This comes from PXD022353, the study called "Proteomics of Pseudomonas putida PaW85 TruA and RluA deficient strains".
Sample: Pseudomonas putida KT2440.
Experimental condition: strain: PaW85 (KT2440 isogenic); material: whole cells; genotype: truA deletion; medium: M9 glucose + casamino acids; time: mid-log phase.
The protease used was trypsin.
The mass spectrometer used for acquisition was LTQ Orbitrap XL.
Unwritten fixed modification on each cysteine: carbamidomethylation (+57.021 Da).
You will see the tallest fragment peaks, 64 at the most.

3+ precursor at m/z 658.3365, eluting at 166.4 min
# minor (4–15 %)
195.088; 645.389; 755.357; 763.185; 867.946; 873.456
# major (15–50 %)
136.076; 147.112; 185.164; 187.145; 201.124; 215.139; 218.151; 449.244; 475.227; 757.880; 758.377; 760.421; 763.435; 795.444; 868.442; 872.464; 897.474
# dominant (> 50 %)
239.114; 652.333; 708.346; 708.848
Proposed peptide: HTLLMFDAFHDVAEKAK (prob. 0.90)
Mods: none; Formula: C90H137N23O25S; Calculated mass: 1971.9877 Da; Precursor mass error: +0.0 ppm; Matched intensity: 55%; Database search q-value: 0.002; Measured neutral mass: 1971.988 Da; Residues whose order the peaks leave open: H1-T2, L3-F9, V12-K15
Marked peaks:
  147.11 y1
  187.15 int. TL-CO
  201.12 y2-NH3
  215.14 int. TL
  218.15 y2
  239.11 b2
  449.24 y8++
  645.39 y6
  652.33 prec-H2O+++
  760.42 y7
  867.95 y15++
  868.44 y15++ isotope
  897.47 y8